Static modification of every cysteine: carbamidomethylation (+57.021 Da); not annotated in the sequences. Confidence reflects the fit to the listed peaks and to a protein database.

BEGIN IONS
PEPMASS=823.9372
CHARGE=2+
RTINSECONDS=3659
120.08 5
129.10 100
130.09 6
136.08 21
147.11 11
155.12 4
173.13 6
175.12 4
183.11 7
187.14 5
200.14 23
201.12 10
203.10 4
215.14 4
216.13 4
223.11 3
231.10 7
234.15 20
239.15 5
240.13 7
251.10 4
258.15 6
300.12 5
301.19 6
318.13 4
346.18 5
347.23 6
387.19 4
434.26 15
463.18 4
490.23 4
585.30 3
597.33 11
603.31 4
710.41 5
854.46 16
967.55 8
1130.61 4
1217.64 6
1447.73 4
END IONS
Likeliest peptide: AKTESYIGSLYSLSK
Probability correct: 0.99
Modifications: none; Monoisotopic mass: 1645.8563 Da; Precursor error: +2.2 ppm; Matched intensity: 87%; Backbone bonds with an ion: 12 of 14; Organism: Treponema denticola; Measured neutral mass: 1645.860 Da; Stretches of unproven order: A1-K2, G8-S9
Peak identities: 129.10: y1-H2O; 130.09: y1-NH3; 136.08: Y immonium; 147.11: y1; 173.13: int(SL-CO); 183.11: b2-NH3; 200.14: b2; 201.12: int(SL); 203.10: int(TE-CO); 216.13: y2-H2O; 223.11: int(SY-CO); 231.10: int(TE); 234.15: y2; 240.13: int(IGS-H2O); 251.10: int(SY); 258.15: int(IGS); 300.12: int(TES-H2O); 301.19: b3; 318.13: int(TES); 347.23: y3; 434.26: y4; 597.33: y5; 710.41: y6; 854.46: y8; 967.55: y9; 1130.61: y10; 1217.64: y11; 1447.73: y13

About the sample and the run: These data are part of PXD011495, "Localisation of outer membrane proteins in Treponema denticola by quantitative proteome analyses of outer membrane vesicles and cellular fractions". The sample under study is from Treponema denticola ATCC 35405. Sample conditions: strain: ATCC 35405. Proteins were proteolysed with trypsin. The spectra come from Q Exactive, and fragmentation was by HCD.